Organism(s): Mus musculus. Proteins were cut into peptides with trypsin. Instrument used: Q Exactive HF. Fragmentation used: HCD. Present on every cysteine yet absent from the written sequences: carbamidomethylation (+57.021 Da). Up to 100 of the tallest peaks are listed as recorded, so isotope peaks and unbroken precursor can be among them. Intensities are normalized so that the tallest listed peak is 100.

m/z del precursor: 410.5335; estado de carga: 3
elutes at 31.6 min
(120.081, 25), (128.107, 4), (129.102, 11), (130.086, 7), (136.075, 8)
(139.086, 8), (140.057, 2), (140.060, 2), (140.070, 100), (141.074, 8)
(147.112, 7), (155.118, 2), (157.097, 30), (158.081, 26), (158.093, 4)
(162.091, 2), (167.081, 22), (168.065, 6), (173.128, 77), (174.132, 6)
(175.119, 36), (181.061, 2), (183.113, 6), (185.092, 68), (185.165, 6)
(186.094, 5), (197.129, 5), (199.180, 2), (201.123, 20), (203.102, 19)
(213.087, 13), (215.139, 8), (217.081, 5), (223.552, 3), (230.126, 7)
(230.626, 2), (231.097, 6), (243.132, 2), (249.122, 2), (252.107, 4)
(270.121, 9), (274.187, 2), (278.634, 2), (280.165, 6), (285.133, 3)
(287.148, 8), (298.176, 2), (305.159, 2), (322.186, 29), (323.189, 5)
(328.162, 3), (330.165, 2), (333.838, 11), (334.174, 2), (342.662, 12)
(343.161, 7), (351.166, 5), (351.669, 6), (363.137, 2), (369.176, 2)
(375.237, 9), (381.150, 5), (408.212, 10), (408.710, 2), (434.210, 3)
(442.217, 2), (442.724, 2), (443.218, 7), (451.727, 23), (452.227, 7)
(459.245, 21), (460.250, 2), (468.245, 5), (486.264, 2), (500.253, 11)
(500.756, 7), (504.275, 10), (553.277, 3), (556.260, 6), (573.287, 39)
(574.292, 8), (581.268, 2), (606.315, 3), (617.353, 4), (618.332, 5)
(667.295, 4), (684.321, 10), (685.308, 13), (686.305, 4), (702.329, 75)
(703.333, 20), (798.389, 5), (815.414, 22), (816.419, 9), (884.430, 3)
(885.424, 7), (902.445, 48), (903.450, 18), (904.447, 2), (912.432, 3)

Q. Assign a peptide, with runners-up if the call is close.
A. ETPSIENHFR
Estimated confidence: 0.99

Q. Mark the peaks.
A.
| m/z | ion |
|---|---|
| 175.119 | y1 |
| 322.186 | y2 |
| 459.245 | y3 |
| 230.126 | y3(2+) |
| 573.287 | y4 |
| 287.148 | y4(2+) |
| 702.329 | y5 |
| 351.669 | y5(2+) |
| 815.414 | y6 |
| 408.212 | y6(2+) |
| 902.445 | y7 |
| 451.727 | y7(2+) |
| 500.253 | y8(2+) |
| 333.838 | y8(3+) |
| 231.097 | b2 |
| 158.093 | y1-NH3 |
| 305.159 | y2-NH3 |
| 442.217 | y3-NH3 |
| 556.260 | y4-NH3 |
| 278.634 | y4-NH3(2+) |
| 684.321 | y5-H2O |
| 685.308 | y5-NH3 |
| 342.662 | y5-H2O(2+) |
| 798.389 | y6-NH3 |
| 884.430 | y7-H2O |
| 885.424 | y7-NH3 |
| 443.218 | y7-NH3(2+) |
| 213.087 | b2-H2O |
| 203.102 | a2 |
| 157.097 | int(PS-CO) |
| 167.081 | int(PS-H2O) |
| 173.128 | int(SI-CO) |
| 183.113 | int(SI-H2O) |
| 185.092 | int(PS) |
| 201.123 | int(SI) |
| 215.139 | int(IE-CO) |
| 243.132 | int(IE) |
| 252.107 | int(NH) |
| 280.165 | int(PSI-H2O) |
| 285.133 | int(HF) |
| 298.176 | int(PSI) |
| 330.165 | int(SIE) |
| 363.137 | int(ENH-H2O) |
| 381.150 | int(ENH) |
| 120.081 | immonium F |
| 174.132 | int(SI-CO) 13C |
| 186.094 | int(PS) 13C |
| 230.626 | y3(2+) 13C |
| 323.189 | y2 13C |
| 334.174 | y8(3+) 13C |
| 343.161 | y5-H2O(2+) 13C |
| 408.710 | y6(2+) 13C |
| 452.227 | y7(2+) 13C |
| 460.250 | y3 13C |
| 500.756 | y8(2+) 13C |
| 574.292 | y4 13C |
| 703.333 | y5 13C |
| 816.419 | y6 13C |
| 903.450 | y7 13C |
| 904.447 | y7 13C2 |